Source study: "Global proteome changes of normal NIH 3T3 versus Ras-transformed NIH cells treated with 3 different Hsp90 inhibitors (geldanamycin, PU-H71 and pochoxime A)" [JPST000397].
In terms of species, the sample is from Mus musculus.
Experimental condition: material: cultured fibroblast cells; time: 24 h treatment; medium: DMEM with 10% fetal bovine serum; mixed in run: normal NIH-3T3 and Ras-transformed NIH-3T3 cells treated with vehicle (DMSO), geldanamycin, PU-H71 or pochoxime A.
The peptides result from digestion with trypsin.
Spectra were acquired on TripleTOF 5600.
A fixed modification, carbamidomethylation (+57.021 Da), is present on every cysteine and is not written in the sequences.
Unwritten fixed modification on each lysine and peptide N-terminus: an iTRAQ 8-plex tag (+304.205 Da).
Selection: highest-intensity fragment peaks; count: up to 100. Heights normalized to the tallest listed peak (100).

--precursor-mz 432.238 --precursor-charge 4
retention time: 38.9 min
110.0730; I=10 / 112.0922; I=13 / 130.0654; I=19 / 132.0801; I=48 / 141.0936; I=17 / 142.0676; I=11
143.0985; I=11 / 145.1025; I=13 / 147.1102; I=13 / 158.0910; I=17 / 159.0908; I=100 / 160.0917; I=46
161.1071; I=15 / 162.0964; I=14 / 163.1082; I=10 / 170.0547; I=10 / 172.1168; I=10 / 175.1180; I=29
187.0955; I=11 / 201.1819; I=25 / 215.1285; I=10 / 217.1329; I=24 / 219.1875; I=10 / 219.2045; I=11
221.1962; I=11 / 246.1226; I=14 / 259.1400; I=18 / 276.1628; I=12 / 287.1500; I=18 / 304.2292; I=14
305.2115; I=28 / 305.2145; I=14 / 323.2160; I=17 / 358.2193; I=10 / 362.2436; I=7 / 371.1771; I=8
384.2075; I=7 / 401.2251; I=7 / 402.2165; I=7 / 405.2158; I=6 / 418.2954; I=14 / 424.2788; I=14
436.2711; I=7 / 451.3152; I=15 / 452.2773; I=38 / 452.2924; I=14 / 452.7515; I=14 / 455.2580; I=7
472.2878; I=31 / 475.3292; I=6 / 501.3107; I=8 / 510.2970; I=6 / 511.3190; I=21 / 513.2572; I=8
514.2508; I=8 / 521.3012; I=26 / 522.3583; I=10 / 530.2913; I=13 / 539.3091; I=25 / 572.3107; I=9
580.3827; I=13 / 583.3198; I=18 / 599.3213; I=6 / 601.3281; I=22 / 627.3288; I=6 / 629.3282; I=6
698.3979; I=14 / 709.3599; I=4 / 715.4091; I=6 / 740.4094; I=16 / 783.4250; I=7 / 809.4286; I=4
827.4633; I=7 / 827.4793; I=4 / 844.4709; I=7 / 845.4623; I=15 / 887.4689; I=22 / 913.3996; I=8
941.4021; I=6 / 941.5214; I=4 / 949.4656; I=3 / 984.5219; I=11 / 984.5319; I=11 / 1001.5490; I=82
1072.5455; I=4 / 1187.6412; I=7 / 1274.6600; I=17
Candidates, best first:
1. FSWPFREPVTR (99%)
PTMs: only the fixed ones | Elemental formula: C75[13C]7H120N21[15N]O19 | Calculated mass: 1724.9305 Da | Bonds covered: 8 of 10 | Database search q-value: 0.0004 | Species: Mus musculus
Ions assigned: imm. W 159.0908; y8 1001.5490; b1 452.2773; y4 472.2878; y1 175.1180; cleaved tag 305.2115; b2-H2O 521.3012; b2 539.3091; y7-NH3 887.4689; y5 601.3281; a2 511.3190; y2-NH3 259.1400; y5-H2O 583.3198; y10 1274.6600; y1-NH3 158.0910; y6-NH3 740.4094; a1 424.2788; y7 2+ 452.7515; y2 276.1628; y8-NH3 984.5219; y9 1187.6412; y4-NH3 455.2580; PFR internal 401.2251; y10-NH3 2+ 629.3282